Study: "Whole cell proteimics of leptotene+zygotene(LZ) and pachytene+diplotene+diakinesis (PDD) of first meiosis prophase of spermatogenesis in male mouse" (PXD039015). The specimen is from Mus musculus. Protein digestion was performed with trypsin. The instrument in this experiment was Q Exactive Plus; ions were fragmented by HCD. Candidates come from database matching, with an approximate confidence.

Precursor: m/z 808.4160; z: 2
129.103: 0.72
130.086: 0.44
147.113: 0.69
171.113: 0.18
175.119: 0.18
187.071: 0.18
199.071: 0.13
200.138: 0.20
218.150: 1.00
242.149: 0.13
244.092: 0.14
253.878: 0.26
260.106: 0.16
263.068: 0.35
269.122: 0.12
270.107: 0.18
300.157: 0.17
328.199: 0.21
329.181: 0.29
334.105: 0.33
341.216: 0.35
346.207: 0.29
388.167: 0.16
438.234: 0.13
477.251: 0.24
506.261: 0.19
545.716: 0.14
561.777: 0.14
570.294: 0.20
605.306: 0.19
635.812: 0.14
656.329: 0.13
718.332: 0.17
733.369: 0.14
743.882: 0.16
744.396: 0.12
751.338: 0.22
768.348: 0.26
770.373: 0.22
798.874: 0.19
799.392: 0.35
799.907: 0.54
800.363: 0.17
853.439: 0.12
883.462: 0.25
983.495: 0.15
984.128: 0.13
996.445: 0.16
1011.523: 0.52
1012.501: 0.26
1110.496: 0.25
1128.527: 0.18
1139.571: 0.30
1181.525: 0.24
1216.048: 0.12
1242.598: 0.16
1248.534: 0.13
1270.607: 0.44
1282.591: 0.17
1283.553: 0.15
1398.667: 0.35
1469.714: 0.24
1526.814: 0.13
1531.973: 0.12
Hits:
  ERLEQNLQQMQAK | 99%
Molecular formula: C66H114N22O23S; Error: +1.6 ppm; Cleavages seen: 9 of 12; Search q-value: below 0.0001; Protein match: Nucleoprotein TPR (Tpr, F6ZDS4); Order taken from the database: R2-Q5
Labelled peaks:
147.113 → y1
218.150 → y2
346.207 → y3
477.251 → y4
605.306 → y5
733.369 → y6
743.882 → y12 2+
656.329 → b5
770.373 → b6
883.462 → b7
1011.523 → b8
506.261 → b8 2+
1139.571 → b9
570.294 → b9 2+
1270.607 → b10
635.812 → b10 2+
1398.667 → b11
1469.714 → b12
129.103 → y1-H2O
130.086 → y1-NH3
200.138 → y2-H2O
328.199 → y3-H2O
329.181 → y3-NH3
269.122 → b2-NH3
561.777 → b9-NH3 2+
799.907 → p-NH3 2+
242.149 → int. LQ
260.106 → int. QM